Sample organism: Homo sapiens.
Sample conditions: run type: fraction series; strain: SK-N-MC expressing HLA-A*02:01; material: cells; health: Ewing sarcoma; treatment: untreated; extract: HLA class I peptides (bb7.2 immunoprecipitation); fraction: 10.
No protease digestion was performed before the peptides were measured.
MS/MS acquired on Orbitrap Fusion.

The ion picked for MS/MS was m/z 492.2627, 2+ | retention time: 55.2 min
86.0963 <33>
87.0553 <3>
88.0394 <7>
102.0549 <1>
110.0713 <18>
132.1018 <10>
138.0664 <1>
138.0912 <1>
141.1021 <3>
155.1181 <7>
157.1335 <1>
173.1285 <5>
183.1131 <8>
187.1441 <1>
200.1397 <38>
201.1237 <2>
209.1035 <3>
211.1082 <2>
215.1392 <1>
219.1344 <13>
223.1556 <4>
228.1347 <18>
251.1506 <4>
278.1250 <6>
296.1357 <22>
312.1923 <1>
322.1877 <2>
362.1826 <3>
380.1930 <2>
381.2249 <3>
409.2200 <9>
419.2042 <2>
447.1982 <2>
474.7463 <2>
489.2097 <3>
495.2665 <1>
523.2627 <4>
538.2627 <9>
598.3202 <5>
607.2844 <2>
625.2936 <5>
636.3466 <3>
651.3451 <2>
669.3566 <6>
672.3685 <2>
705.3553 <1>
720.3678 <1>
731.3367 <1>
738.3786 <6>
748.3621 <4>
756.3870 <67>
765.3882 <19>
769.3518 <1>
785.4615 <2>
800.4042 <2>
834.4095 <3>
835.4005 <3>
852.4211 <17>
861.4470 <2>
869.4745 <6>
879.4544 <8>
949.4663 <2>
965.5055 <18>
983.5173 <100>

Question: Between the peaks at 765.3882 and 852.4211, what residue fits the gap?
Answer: A gap of 87.0329 fits serine (S), residue mass 87.0320.

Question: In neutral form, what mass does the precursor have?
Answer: A neutral mass of 982.511 Da follows from (m/z − 1.00728) × 2.

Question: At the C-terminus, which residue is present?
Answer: L/I (leucine or isoleucine).

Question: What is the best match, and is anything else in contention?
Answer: NLSAHIESL
Reliability: 99%

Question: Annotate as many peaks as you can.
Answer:
mz,ion
86.0963,imm L/I
87.0553,a1
102.0549,imm E
110.0713,imm H
132.1018,y1
200.1397,a2
201.1237,y2-H2O
209.1035,internal AH
211.1082,b2-NH3
219.1344,y2
223.1556,internal HI-CO
228.1347,b2
251.1506,internal HI
278.1250,internal SAH-H2O
296.1357,internal SAH
322.1877,internal AHI
362.1826,internal HIE-H2O
380.1930,internal HIE
409.2200,internal LSAH
495.2665,a5
523.2627,b5
598.3202,y5
636.3466,b6
651.3451,y6-H2O
669.3566,y6
738.3786,y7-H2O
748.3621,b7-NH3
756.3870,y7
765.3882,b7
834.4095,b8-H2O
835.4005,b8-NH3
852.4211,b8
869.4745,y8
983.5173,precursor

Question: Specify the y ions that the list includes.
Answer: y1, y2, y5, y6, y7 and y8.

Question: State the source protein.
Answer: Zinc finger protein AEBP2 (AEBP2, Q6ZN18), residues 414 to 422.

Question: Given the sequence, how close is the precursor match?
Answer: Against the calculated m/z of 492.2615, the error is +2.5 ppm.